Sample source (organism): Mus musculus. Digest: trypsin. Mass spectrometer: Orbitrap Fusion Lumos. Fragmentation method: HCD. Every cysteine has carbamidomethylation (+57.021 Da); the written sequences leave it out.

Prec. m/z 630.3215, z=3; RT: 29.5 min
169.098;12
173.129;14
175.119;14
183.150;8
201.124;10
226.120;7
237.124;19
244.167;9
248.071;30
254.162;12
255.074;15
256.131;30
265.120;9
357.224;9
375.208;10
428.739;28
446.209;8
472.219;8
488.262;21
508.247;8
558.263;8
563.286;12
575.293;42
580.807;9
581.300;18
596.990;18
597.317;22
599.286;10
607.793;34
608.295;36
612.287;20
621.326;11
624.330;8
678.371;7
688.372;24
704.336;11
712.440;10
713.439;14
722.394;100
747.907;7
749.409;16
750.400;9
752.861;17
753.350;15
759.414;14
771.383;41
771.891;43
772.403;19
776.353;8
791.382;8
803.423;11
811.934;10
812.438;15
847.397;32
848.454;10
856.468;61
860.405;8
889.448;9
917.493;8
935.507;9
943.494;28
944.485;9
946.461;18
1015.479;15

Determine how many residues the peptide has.
Peptide length = 20 residues.

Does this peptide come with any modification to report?
Yes, it bears phosphorylation on S6.

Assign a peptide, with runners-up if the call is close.
RPAGGS(ph)LGAVSPALSGGQAR
P(correct): 99%

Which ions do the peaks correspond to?
175.12,y1
226.12,int(PAG)
254.16,b2
256.13,int(SPA)
375.21,b9-H3PO4^2
428.74,y9^2
488.26,y5
508.25,b11-H2O^2
558.26,y6-NH3
575.29,y6
624.33,precursor-H2O^3
678.37,b8-H3PO4
688.37,y7
749.41,b9-H3PO4
759.41,y8
776.35,b8
847.40,b9
856.47,y9
935.51,b11-H3PO4
943.49,y10
946.46,b10
1015.48,b11-H2O

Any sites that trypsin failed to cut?
Missed cleavages: none.

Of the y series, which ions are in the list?
y1, y5, y6, y7, y8, y9 and y10.

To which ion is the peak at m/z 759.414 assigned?
The ion y8 accounts for m/z 759.414: the last 8 residues (ALSGGQAR), charge 1+.